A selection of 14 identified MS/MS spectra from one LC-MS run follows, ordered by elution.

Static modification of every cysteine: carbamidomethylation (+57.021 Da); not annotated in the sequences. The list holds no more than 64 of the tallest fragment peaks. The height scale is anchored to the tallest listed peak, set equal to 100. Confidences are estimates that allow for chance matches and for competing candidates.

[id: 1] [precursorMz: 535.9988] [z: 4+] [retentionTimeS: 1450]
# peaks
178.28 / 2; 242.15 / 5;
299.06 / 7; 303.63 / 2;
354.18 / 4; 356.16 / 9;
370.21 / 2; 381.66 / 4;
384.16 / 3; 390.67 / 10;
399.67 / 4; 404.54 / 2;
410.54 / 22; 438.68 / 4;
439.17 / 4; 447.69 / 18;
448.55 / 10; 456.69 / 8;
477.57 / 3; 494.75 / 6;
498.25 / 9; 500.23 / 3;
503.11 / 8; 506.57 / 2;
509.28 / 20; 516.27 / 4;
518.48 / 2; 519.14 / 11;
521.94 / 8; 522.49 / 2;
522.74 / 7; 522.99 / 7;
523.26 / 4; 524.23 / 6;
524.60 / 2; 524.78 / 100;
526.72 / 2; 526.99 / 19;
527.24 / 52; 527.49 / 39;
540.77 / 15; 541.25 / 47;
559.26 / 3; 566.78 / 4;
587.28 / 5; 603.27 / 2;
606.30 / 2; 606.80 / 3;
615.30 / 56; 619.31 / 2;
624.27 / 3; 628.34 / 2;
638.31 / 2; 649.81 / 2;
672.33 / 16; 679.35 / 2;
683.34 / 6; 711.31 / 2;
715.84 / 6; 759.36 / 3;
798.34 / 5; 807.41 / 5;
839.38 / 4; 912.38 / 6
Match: HSTPSNSSNPSGPPSPNSPHR
Est. probability: 0.90
Marked peaks: 354.18 = y(6)²⁺, 494.75 = y(9)²⁺, 523.26 = y(10)²⁺, 566.78 = y(11)²⁺, 615.30 = y(12)²⁺, 410.54 = y(12)³⁺, 672.33 = y(13)²⁺, 448.55 = y(13)³⁺, 715.84 = y(14)²⁺, 477.57 = y(14)³⁺, 759.36 = y(15)²⁺, 506.57 = y(15)³⁺, 624.27 = b(6), 711.31 = b(7), 356.16 = b(7)²⁺, 798.34 = b(8), 399.67 = b(8)²⁺, 912.38 = b(9), 456.69 = b(9)²⁺, 606.30 = y(12)-H2O²⁺, 303.63 = b(6)-H2O²⁺, 390.67 = b(8)-H2O²⁺, 447.69 = b(9)-H2O²⁺, 606.80 = y(12)-H2O²⁺ iso1

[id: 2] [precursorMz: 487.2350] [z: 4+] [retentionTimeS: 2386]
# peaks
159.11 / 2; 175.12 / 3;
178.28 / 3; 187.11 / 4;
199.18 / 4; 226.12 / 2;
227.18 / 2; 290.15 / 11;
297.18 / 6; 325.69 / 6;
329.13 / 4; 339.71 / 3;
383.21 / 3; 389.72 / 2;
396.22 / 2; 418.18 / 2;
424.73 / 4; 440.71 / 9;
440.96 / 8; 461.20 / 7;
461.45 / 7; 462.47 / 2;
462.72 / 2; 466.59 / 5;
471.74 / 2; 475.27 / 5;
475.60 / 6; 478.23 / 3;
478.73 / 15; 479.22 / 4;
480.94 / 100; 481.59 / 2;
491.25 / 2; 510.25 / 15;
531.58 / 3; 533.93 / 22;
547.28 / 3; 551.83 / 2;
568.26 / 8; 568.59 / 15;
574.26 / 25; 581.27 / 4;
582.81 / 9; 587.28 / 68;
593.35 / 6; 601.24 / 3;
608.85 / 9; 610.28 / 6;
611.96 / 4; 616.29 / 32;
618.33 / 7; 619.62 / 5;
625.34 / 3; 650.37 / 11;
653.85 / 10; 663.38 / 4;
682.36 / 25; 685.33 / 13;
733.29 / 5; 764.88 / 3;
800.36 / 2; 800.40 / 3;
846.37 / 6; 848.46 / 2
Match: VSCAGPQTYRDHLEGQK
Est. probability: 0.90
Marked peaks: 491.25 = y(12)³⁺, 764.88 = y(13)²⁺, 510.25 = y(13)³⁺, 800.40 = y(14)²⁺, 533.93 = y(14)³⁺, 587.28 = y(15)³⁺, 440.71 = y(15)⁴⁺, 616.29 = y(16)³⁺, 462.47 = y(16)⁴⁺, 187.11 = b(2), 418.18 = b(4), 329.13 = b(3)-H2O, 159.11 = a(2), 226.12 = internal AGP, 440.96 = y(15)⁴⁺ iso1, 462.72 = y(16)⁴⁺ iso1

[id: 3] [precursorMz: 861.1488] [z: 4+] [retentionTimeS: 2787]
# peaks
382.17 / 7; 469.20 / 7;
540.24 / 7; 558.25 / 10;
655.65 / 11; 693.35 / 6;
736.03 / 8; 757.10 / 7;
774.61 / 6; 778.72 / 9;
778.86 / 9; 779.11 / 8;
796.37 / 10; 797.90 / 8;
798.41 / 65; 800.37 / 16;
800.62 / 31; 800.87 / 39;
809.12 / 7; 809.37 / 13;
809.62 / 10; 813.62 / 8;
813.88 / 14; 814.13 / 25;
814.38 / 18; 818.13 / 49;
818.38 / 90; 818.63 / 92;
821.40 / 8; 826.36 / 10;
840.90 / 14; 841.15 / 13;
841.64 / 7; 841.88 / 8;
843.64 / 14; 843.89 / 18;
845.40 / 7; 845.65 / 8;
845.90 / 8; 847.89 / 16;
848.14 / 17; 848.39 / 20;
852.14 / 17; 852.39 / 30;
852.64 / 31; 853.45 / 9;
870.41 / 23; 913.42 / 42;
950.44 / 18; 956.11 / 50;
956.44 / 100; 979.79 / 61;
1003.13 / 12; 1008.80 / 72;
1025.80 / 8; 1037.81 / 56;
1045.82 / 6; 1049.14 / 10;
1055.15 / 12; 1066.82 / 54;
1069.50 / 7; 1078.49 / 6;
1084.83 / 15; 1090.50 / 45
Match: ATASSSAQEM[+15.9949]EQQLAERECPPHTEQRQPTK
Est. probability: 0.90
Marked peaks: 821.40 = y(20)³⁺, 870.41 = y(21)³⁺, 913.42 = y(22)³⁺, 956.11 = y(23)³⁺, 979.79 = y(24)³⁺, 1008.80 = y(25)³⁺, 1037.81 = y(26)³⁺, 1066.82 = y(27)³⁺, 800.37 = y(27)⁴⁺, 1090.50 = y(28)³⁺, 818.13 = y(28)⁴⁺, 558.25 = b(7)-H2O, 800.62 = y(27)⁴⁺ iso1, 800.87 = y(27)⁴⁺ iso2, 818.38 = y(28)⁴⁺ iso1, 818.63 = y(28)⁴⁺ iso2, 956.44 = y(23)³⁺ iso1

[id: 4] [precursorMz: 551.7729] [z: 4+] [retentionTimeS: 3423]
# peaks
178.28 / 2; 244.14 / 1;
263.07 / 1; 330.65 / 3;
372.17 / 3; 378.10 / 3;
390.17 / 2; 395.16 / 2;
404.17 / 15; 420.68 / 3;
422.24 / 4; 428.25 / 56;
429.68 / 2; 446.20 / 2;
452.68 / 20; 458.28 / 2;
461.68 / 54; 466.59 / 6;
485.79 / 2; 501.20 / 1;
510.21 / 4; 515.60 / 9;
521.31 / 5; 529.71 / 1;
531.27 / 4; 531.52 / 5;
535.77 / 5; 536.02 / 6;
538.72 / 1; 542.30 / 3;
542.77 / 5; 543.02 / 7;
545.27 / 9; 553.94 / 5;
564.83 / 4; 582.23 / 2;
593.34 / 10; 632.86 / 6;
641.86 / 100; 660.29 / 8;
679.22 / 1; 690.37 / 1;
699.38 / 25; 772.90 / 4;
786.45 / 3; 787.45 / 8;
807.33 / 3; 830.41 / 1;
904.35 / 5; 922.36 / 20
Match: SRSDVDM[+15.9949]DPGSATAVLGPTRR
Est. probability: 0.99
Marked peaks: 485.79 = y(9)²⁺, 521.31 = y(10)²⁺, 564.83 = y(11)²⁺, 593.34 = y(12)²⁺, 641.86 = y(13)²⁺, 428.25 = y(13)³⁺, 699.38 = y(14)²⁺, 466.59 = y(14)³⁺, 772.90 = y(15)²⁺, 515.60 = y(15)³⁺, 830.41 = y(16)²⁺, 553.94 = y(16)³⁺, 244.14 = b(2), 446.20 = b(4), 545.27 = b(5), 660.29 = b(6), 330.65 = b(6)²⁺, 807.33 = b(7), 404.17 = b(7)²⁺, 922.36 = b(8), 461.68 = b(8)²⁺, 510.21 = b(9)²⁺, 538.72 = b(10)²⁺, 582.23 = b(11)²⁺, 632.86 = y(13)-H2O²⁺, 690.37 = y(14)-H2O²⁺, 395.16 = b(7)-H2O²⁺, 904.35 = b(8)-H2O, 452.68 = b(8)-H2O²⁺, 501.20 = b(9)-H2O²⁺, 529.71 = b(10)-H2O²⁺, 535.77 = p-CH4SO⁴⁺, 263.07 = internal DM[+15.9949], 378.10 = internal DM[+15.9949]D, 536.02 = p-CH4SO⁴⁺ iso1

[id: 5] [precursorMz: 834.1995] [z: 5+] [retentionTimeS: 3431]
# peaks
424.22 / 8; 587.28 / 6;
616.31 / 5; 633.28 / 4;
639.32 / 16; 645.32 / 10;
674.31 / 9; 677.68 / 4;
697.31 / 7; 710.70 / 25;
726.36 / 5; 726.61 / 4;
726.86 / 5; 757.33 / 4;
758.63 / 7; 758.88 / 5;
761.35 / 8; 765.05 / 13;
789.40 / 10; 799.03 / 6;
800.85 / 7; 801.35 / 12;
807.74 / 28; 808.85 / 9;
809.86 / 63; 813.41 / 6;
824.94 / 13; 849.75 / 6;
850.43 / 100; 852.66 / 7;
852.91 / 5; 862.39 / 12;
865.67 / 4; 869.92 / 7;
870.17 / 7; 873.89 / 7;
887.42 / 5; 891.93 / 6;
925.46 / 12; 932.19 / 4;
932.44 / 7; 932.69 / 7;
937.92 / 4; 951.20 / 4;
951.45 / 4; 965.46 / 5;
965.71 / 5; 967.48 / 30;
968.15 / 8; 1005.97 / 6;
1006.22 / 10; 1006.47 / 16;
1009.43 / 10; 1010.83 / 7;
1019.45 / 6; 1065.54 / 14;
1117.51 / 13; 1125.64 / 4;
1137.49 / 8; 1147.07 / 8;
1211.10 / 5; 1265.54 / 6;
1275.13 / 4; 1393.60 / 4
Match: RPTEQQQPQPHHIPTSAPVYQQPQQQQM[+15.9949]TSSYGGYK
Est. probability: 0.90
Marked peaks: 424.22 = y(4), 587.28 = y(5), 674.31 = y(6), 761.35 = y(7), 862.39 = y(8), 1009.43 = y(9), 1137.49 = y(10), 1265.54 = y(11), 633.28 = y(11)²⁺, 1393.60 = y(12), 697.31 = y(12)²⁺, 809.86 = y(14)²⁺, 873.89 = y(15)²⁺, 937.92 = y(16)²⁺, 1019.45 = y(17)²⁺, 1117.51 = y(19)²⁺, 789.40 = b(13)²⁺, 967.48 = b(17)²⁺, 645.32 = b(17)³⁺, 677.68 = b(18)³⁺, 1065.54 = b(19)²⁺, 710.70 = b(19)³⁺, 1147.07 = b(20)²⁺, 765.05 = b(20)³⁺, 1211.10 = b(21)²⁺, 807.74 = b(21)³⁺, 1275.13 = b(22)²⁺, 850.43 = b(22)³⁺, 925.46 = b(24)³⁺, 968.15 = b(25)³⁺, 1010.83 = b(26)³⁺, 800.85 = y(14)-H2O²⁺, 801.35 = y(14)-NH3²⁺, 616.31 = internal PVYQQ, 757.33 = internal PQQQQM[+15.9949]

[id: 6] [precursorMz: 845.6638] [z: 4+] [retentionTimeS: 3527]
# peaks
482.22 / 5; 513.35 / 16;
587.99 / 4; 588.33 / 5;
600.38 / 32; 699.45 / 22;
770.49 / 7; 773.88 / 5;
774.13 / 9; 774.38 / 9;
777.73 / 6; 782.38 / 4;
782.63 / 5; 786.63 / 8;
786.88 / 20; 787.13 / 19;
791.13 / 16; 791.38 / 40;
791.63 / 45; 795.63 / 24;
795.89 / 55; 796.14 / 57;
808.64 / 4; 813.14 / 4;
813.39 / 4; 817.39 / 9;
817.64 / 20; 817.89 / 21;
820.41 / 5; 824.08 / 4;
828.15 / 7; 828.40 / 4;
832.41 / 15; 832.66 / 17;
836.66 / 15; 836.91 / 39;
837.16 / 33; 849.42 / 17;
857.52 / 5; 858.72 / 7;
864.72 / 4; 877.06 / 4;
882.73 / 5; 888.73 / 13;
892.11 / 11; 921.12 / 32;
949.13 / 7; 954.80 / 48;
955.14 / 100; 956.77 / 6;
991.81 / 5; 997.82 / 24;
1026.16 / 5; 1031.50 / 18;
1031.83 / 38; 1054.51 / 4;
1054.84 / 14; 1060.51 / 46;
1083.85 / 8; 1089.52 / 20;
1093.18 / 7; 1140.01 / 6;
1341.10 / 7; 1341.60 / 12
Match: LSSTETSQSQSSHEEFRQEVTGSSAVSPIRK
Est. probability: 0.99
Marked peaks: 513.35 = y(4), 600.38 = y(5), 699.45 = y(6), 770.49 = y(7), 857.52 = y(8), 587.99 = y(16)³⁺, 777.73 = y(21)³⁺, 820.41 = y(22)³⁺, 849.42 = y(23)³⁺, 892.11 = y(24)³⁺, 921.12 = y(25)³⁺, 954.80 = y(26)³⁺, 997.82 = y(27)³⁺, 1031.50 = y(28)³⁺, 773.88 = y(28)⁴⁺, 1060.51 = y(29)³⁺, 795.63 = y(29)⁴⁺, 1089.52 = y(30)³⁺, 817.39 = y(30)⁴⁺, 1341.10 = b(25)²⁺, 588.33 = y(16)³⁺ iso1, 774.13 = y(28)⁴⁺ iso1, 774.38 = y(28)⁴⁺ iso2, 795.89 = y(29)⁴⁺ iso1, 796.14 = y(29)⁴⁺ iso2, 817.64 = y(30)⁴⁺ iso1, 817.89 = y(30)⁴⁺ iso2, 955.14 = y(26)³⁺ iso1, 1031.83 = y(28)³⁺ iso1, 1341.60 = b(25)²⁺ iso1

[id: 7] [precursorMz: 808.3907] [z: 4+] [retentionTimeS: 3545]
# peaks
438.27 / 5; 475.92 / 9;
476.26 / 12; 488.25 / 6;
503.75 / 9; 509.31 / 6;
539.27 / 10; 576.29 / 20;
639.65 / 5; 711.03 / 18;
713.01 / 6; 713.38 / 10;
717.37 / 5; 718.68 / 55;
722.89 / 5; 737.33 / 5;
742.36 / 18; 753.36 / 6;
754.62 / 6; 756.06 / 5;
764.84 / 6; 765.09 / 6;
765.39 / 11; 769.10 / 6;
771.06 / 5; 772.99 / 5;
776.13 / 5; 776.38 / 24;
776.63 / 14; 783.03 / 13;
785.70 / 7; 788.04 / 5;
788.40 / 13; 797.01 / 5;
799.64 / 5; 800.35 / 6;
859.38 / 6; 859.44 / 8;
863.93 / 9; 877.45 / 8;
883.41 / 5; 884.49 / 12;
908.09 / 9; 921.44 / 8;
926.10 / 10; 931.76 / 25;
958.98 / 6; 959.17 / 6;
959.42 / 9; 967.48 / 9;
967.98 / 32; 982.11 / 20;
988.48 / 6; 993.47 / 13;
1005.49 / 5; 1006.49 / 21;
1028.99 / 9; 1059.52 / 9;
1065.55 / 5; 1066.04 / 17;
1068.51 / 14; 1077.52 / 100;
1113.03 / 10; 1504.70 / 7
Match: ESPRPPAAAEAPAGSDGEDGGRRDFVEAPPPK
Est. probability: 0.90
Marked peaks: 438.27 = y(4), 509.31 = y(5), 884.49 = y(8), 713.38 = y(13)²⁺, 475.92 = y(13)³⁺, 863.93 = y(16)²⁺, 576.29 = y(16)³⁺, 921.44 = y(17)²⁺, 993.47 = y(19)²⁺, 1028.99 = y(20)²⁺, 718.68 = y(21)³⁺, 1113.03 = y(22)²⁺, 742.36 = y(22)³⁺, 1005.49 = y(30)³⁺, 776.13 = y(31)⁴⁺, 877.45 = b(9), 1006.49 = b(10), 503.75 = b(10)²⁺, 539.27 = b(11)²⁺, 1504.70 = b(16), 783.03 = b(24)³⁺, 908.09 = b(27)³⁺, 931.76 = b(28)³⁺, 1068.51 = y(21)-H2O²⁺, 717.37 = b(7)-H2O, 788.40 = b(8)-H2O, 859.44 = b(9)-H2O, 988.48 = b(10)-H2O, 1059.52 = b(11)-H2O, 1077.52 = p³⁺, 476.26 = y(13)³⁺ iso1

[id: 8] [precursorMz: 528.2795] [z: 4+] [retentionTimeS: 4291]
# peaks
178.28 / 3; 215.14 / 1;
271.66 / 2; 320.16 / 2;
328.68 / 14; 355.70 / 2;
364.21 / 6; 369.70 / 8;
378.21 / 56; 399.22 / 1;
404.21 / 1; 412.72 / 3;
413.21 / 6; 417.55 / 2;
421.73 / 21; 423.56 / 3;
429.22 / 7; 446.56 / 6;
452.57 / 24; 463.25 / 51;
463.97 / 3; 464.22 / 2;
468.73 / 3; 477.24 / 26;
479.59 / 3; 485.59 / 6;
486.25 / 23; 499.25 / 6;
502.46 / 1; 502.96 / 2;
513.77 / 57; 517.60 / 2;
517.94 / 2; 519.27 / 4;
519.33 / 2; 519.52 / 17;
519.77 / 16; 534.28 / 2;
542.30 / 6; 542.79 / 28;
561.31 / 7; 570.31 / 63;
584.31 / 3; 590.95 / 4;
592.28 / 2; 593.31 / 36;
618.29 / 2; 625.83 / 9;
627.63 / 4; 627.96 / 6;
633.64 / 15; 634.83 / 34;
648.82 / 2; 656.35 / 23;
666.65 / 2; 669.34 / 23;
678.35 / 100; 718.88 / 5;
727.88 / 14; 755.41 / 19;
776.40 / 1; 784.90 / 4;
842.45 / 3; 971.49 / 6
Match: RGSQLNVSELTPSSHASALR
Est. probability: 0.90
Marked peaks: 463.25 = y(9)²⁺, 513.77 = y(10)²⁺, 570.31 = y(11)²⁺, 634.83 = y(12)²⁺, 423.56 = y(12)³⁺, 678.35 = y(13)²⁺, 452.57 = y(13)³⁺, 727.88 = y(14)²⁺, 485.59 = y(14)³⁺, 784.90 = y(15)²⁺, 561.31 = y(16)³⁺, 429.22 = b(4), 542.30 = b(5), 271.66 = b(5)²⁺, 656.35 = b(6), 328.68 = b(6)²⁺, 755.41 = b(7), 378.21 = b(7)²⁺, 842.45 = b(8), 421.73 = b(8)²⁺, 971.49 = b(9), 486.25 = b(9)²⁺, 542.79 = b(10)²⁺, 593.31 = b(11)²⁺, 625.83 = y(12)-H2O²⁺, 669.34 = y(13)-H2O²⁺, 718.88 = y(14)-H2O²⁺, 320.16 = b(6)-NH3²⁺, 369.70 = b(7)-NH3²⁺, 412.72 = b(8)-H2O²⁺, 413.21 = b(8)-NH3²⁺, 477.24 = b(9)-H2O²⁺, 534.28 = b(10)-NH3²⁺, 584.31 = b(11)-H2O²⁺, 215.14 = internal LT

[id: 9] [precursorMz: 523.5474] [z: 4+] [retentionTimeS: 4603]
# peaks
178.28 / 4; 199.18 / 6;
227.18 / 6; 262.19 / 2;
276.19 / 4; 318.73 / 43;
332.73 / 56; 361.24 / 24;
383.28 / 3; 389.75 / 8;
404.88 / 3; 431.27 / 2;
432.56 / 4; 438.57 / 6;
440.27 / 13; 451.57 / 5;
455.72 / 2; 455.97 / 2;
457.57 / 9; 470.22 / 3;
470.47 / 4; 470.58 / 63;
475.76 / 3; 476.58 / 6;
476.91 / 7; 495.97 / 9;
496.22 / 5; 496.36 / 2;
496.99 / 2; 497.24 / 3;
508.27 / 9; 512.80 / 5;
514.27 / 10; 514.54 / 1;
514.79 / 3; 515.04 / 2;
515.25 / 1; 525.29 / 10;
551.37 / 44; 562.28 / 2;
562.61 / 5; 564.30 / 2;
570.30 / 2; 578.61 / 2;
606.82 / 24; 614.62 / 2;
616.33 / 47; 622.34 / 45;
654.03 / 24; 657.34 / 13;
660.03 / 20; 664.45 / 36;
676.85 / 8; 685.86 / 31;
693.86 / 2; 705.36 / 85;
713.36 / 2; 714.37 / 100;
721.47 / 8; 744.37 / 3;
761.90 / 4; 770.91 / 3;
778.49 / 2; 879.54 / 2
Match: LLRPALGGTYVQRENLYK
Est. probability: 0.99
Marked peaks: 475.76 = y(7)²⁺, 525.29 = y(8)²⁺, 606.82 = y(9)²⁺, 404.88 = y(9)³⁺, 657.34 = y(10)²⁺, 438.57 = y(10)³⁺, 685.86 = y(11)²⁺, 457.57 = y(11)³⁺, 714.37 = y(12)²⁺, 476.58 = y(12)³⁺, 770.91 = y(13)²⁺, 514.27 = y(13)³⁺, 570.30 = y(15)³⁺, 622.34 = y(16)³⁺, 660.03 = y(17)³⁺, 227.18 = b(2), 383.28 = b(3), 551.37 = b(5), 276.19 = b(5)²⁺, 664.45 = b(6), 332.73 = b(6)²⁺, 721.47 = b(7), 361.24 = b(7)²⁺, 778.49 = b(8), 389.75 = b(8)²⁺, 879.54 = b(9), 440.27 = b(9)²⁺, 676.85 = y(11)-H2O²⁺, 705.36 = y(12)-H2O²⁺, 761.90 = y(13)-H2O²⁺, 431.27 = b(9)-H2O²⁺, 512.80 = b(10)-H2O²⁺, 199.18 = a(2), 476.91 = y(12)³⁺ iso1

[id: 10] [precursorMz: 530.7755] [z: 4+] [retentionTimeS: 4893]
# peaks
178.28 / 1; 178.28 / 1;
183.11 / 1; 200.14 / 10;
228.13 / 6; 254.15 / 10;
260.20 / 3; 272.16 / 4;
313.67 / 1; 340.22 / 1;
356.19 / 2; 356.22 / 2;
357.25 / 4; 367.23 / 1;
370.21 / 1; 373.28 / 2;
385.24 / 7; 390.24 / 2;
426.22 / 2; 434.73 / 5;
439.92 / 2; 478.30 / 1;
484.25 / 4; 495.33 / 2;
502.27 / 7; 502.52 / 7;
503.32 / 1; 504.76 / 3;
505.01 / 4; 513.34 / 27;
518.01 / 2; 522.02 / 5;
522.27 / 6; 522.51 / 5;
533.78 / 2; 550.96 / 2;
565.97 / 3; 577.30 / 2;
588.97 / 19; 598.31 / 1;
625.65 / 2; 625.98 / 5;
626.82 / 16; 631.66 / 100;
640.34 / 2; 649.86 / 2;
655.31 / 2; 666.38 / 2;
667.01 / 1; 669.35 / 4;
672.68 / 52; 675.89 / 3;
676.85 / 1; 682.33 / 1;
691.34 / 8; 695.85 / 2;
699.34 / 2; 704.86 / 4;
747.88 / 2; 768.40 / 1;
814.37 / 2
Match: NLQNRLEGEVAQLNEAHGK
Est. probability: 0.99
Marked peaks: 655.31 = y(6), 768.40 = y(7), 484.25 = y(9)²⁺, 533.78 = y(10)²⁺, 598.31 = y(11)²⁺, 626.82 = y(12)²⁺, 691.34 = y(13)²⁺, 747.88 = y(14)²⁺, 550.96 = y(15)³⁺, 588.97 = y(16)³⁺, 631.66 = y(17)³⁺, 669.35 = y(18)³⁺, 502.27 = y(18)⁴⁺, 228.13 = b(2), 356.19 = b(3), 313.67 = b(5)²⁺, 370.21 = b(6)²⁺, 434.73 = b(7)²⁺, 577.30 = b(10)²⁺, 676.85 = b(12)²⁺, 682.33 = y(13)-H2O²⁺, 426.22 = b(7)-NH3²⁺, 200.14 = a(2), 502.52 = y(18)⁴⁺ iso1

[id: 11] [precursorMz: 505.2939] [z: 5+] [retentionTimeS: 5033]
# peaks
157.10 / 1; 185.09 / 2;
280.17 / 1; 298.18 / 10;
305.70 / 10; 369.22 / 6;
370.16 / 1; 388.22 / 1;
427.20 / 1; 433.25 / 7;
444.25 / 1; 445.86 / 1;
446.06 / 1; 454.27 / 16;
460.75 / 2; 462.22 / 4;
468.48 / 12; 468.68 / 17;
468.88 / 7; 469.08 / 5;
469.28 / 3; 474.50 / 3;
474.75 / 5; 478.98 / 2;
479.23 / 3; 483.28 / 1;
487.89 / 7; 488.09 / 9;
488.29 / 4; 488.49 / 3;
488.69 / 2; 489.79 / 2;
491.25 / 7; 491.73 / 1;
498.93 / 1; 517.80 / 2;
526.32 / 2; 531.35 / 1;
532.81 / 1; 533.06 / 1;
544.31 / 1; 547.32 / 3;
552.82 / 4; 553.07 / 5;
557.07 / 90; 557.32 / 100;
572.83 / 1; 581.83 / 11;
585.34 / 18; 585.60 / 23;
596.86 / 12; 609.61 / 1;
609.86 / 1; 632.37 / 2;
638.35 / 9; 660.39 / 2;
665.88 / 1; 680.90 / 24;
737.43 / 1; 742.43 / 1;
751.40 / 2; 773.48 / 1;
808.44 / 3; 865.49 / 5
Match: SPIPIRVEAAQPAVEKPEIKPPR
Est. probability: 0.90
Marked peaks: 369.22 = y(3), 305.70 = y(5)²⁺, 547.32 = y(9)²⁺, 596.86 = y(10)²⁺, 632.37 = y(11)²⁺, 680.90 = y(12)²⁺, 454.27 = y(12)³⁺, 544.31 = y(15)³⁺, 742.43 = y(20)³⁺, 445.86 = y(20)⁵⁺, 468.48 = y(21)⁵⁺, 487.89 = y(22)⁵⁺, 185.09 = b(2), 298.18 = b(3), 517.80 = b(10)²⁺, 581.83 = b(11)²⁺, 665.88 = b(13)²⁺, 638.35 = b(18)³⁺, 280.17 = b(3)-H2O, 572.83 = b(11)-H2O²⁺, 157.10 = a(2), 446.06 = y(20)⁵⁺ iso1, 468.68 = y(21)⁵⁺ iso1, 468.88 = y(21)⁵⁺ iso2, 469.08 = y(21)⁵⁺ iso3, 488.09 = y(22)⁵⁺ iso1, 488.29 = y(22)⁵⁺ iso2, 488.49 = y(22)⁵⁺ iso3

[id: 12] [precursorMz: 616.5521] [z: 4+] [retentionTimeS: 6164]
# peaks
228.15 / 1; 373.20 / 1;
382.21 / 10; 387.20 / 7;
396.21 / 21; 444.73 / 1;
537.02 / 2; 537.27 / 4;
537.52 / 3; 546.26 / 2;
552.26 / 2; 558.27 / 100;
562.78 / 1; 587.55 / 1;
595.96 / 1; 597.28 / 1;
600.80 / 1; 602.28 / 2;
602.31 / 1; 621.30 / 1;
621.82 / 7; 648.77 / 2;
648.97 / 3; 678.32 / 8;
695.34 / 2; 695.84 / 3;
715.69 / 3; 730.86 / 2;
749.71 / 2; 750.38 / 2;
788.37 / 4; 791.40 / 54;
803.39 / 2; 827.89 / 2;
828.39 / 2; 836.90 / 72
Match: ARETYGLPDAM[+15.9949]PASWHNLVYR
Est. probability: 0.90
Marked peaks: 621.82 = y(10)²⁺, 730.86 = y(12)²⁺, 788.37 = y(13)²⁺, 836.90 = y(14)²⁺, 558.27 = y(14)³⁺, 595.96 = y(15)³⁺, 228.15 = b(2), 621.30 = b(5), 678.32 = b(6), 791.40 = b(7), 396.21 = b(7)²⁺, 444.73 = b(8)²⁺, 827.89 = y(14)-H2O²⁺, 387.20 = b(7)-H2O²⁺, 602.28 = b(11)-H2O²⁺, 828.39 = y(14)-H2O²⁺ iso1

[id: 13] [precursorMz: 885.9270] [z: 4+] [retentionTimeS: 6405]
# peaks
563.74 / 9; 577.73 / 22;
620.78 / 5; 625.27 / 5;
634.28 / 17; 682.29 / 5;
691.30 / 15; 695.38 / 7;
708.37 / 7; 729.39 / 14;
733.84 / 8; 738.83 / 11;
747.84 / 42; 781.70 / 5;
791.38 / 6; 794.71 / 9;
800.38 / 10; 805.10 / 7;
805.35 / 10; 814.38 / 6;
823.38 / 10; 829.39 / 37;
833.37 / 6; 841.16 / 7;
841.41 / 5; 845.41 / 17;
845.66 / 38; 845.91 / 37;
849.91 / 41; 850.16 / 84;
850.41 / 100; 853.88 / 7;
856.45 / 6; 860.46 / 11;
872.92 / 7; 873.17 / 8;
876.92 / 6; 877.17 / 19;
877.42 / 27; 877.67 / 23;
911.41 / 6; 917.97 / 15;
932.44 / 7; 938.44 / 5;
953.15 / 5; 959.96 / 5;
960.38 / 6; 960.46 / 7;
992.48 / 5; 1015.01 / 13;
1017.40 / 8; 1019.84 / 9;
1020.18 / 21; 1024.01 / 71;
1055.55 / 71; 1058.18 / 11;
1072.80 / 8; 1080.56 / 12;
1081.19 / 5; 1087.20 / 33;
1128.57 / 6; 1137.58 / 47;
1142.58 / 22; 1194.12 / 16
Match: SGHSDSNGFAGHINLPDLVQQSHSPAGTPTEGLGR
Est. probability: 0.90
Marked peaks: 729.39 = y(7), 1055.55 = y(11), 1142.58 = y(12), 917.97 = y(18)²⁺, 1024.01 = y(20)²⁺, 1080.56 = y(21)²⁺, 1137.58 = y(22)²⁺, 1194.12 = y(23)²⁺, 1019.84 = y(30)³⁺, 1058.18 = y(31)³⁺, 1087.20 = y(32)³⁺, 849.91 = y(33)⁴⁺, 960.38 = b(10), 1017.40 = b(11), 577.73 = b(12)²⁺, 634.28 = b(13)²⁺, 691.30 = b(14)²⁺, 747.84 = b(15)²⁺, 853.88 = b(17)²⁺, 959.96 = b(19)²⁺, 800.38 = b(23)³⁺, 829.39 = b(24)³⁺, 1015.01 = y(20)-H2O²⁺, 1128.57 = y(22)-H2O²⁺, 625.27 = b(13)-H2O²⁺, 682.29 = b(14)-H2O²⁺, 738.83 = b(15)-H2O²⁺, 850.16 = y(33)⁴⁺ iso1, 850.41 = y(33)⁴⁺ iso2, 960.46 = b(19)²⁺ iso1, 1020.18 = y(30)³⁺ iso1

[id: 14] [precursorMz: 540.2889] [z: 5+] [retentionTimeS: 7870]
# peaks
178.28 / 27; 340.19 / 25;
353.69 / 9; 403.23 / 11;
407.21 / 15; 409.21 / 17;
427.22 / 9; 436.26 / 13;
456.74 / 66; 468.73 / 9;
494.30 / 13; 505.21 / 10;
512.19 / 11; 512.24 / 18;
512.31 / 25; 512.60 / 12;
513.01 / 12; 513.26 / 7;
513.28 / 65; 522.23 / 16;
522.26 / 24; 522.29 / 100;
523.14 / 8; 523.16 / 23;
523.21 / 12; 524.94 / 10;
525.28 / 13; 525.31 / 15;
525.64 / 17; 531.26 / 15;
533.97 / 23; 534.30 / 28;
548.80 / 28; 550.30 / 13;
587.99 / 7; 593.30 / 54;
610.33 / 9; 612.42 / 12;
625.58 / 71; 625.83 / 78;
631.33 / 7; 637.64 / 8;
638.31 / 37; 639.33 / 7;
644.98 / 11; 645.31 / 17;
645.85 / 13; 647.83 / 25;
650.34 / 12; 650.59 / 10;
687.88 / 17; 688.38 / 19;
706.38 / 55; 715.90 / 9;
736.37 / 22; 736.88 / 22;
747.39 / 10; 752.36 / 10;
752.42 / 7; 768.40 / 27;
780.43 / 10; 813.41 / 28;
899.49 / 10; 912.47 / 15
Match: VVAHM[+15.9949]PGDIIIGALFSVHHQPTVDK
Est. probability: 0.90
Marked peaks: 647.83 = y(11)²⁺, 768.40 = y(14)²⁺, 512.60 = y(14)³⁺, 550.30 = y(15)³⁺, 587.99 = y(16)³⁺, 468.73 = b(9)²⁺, 525.28 = b(10)²⁺, 610.33 = b(12)²⁺, 645.85 = b(13)²⁺

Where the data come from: Sample: Mus musculus. Cross-linking mass spectrometry of mouse hippocampal synaptosomes cross-linked with DSSO to map synaptic protein complexes. Three biologically independent replicates were analysed, each fractionated by strong cation exchange. The protease here was trypsin. Instrument: LTQ Orbitrap (fragmentation by CID).